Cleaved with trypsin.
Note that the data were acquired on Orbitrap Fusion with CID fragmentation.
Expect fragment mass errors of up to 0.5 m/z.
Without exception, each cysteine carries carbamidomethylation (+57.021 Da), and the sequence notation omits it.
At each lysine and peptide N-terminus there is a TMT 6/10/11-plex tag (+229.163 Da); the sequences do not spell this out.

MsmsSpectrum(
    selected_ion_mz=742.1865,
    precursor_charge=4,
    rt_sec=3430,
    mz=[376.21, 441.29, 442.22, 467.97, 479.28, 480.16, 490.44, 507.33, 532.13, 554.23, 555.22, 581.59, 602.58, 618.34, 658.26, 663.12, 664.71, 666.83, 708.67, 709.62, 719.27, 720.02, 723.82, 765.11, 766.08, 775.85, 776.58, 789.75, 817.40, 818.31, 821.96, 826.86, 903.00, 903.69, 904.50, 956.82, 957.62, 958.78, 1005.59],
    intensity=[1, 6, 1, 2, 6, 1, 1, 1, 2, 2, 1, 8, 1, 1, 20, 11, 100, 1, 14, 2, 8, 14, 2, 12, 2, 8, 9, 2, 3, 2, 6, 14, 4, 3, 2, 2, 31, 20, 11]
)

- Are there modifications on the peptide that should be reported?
  No modifications to list.

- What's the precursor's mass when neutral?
  2964.717 Da. Working: subtract the proton mass 1.00728 from the m/z, then multiply by 4.

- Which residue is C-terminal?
  Lysine (K).

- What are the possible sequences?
  ELFDTVQVYIITKPELQNK (almost certain, 99%)

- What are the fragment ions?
  m/z 957.62: y6
m/z 658.26: y7++
m/z 958.78: y6 isotope
m/z 708.67: y8++
m/z 765.11: y9++
m/z 663.12: b9++
m/z 581.59: b8++
m/z 775.85: b11++
m/z 719.27: b10++
m/z 821.96: y10++
m/z 479.28: y6++
m/z 903.00: y11++

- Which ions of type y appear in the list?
  y6, y7, y8, y9, y10 and y11.

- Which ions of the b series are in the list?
  b8, b9, b10 and b11.

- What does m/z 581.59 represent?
  At m/z 581.59: b8++, corresponding to the first 8 residues (ELFDTVQV), charge 2+.